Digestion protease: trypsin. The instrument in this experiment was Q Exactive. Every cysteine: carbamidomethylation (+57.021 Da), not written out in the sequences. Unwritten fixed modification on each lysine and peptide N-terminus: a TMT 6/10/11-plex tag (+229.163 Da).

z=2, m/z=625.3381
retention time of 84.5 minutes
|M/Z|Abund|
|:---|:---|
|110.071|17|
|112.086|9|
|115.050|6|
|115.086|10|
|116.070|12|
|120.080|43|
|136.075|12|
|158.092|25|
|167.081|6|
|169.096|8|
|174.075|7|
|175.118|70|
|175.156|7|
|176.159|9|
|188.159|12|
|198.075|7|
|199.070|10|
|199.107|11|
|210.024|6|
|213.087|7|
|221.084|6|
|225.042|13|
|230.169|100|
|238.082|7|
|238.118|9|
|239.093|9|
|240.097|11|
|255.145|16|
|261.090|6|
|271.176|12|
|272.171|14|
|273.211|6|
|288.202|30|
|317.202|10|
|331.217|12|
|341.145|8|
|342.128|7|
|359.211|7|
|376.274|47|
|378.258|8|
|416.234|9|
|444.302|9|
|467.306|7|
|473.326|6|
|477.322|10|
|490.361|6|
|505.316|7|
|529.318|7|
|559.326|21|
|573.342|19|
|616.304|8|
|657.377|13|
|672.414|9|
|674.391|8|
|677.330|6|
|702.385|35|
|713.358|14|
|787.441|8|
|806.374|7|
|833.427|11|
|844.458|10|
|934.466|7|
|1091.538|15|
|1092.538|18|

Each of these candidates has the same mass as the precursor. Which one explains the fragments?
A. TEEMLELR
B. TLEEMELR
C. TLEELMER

TLEEMELR, labeled B. Matched b and y ions: 4 for A, 9 for B and 7 for C.

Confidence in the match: 0.99
Assignments: 230.169 is whole tag, 175.118 is y1, 702.385 is b4, 288.202 is y2, 158.092 is y1-NH3, 573.342 is b3, 331.217 is b1, 271.176 is y2-NH3, 833.427 is b5, 112.086 is imm(R-NH3), 444.302 is b2, 674.391 is a4, 806.374 is y6, 677.330 is y5